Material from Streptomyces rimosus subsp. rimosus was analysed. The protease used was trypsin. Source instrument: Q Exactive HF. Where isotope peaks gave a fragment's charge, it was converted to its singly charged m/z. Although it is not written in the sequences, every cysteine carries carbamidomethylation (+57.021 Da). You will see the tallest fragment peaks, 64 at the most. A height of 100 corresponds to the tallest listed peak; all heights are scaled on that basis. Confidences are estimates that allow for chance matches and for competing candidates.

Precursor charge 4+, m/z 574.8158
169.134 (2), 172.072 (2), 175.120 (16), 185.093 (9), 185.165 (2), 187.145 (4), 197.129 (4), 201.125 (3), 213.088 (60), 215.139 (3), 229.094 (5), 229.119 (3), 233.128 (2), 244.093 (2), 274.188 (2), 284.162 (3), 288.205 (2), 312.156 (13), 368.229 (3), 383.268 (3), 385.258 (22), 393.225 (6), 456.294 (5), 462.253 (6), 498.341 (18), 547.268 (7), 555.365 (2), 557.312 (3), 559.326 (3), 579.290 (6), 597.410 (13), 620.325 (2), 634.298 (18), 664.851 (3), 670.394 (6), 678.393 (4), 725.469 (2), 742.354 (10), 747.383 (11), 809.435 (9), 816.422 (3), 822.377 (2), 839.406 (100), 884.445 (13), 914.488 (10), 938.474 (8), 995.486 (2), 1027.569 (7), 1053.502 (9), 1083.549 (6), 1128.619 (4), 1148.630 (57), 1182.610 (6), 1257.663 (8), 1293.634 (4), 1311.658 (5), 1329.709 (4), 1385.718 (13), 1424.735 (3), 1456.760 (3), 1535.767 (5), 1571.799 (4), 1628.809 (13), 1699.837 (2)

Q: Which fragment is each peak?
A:
175.12 y1
201.13 a2
229.12 b2
244.09 int(GAD)
288.21 y2
368.23 y3-NH3
385.26 y3
498.34 y4
597.41 y5
620.33 b11-H2O^2
664.85 b12^2
725.47 y7
914.49 b8
1027.57 b9
1128.62 b10
1148.63 prec^2
1257.66 b11
1385.72 b13
1456.76 b14
1571.80 b15
1628.81 b16
1699.84 b17

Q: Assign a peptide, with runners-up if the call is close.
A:
1. DLLAHQHVLTEAGADGAVLPLR, probability 99%

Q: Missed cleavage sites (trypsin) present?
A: None were missed.

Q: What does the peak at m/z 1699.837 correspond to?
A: Ion b17 is the peak at m/z 1699.837: the first 17 residues (DLLAHQHVLTEAGADGA), charge 1+.

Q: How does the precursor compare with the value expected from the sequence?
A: The theoretical m/z is 574.8157, which gives an error of +0.2 ppm.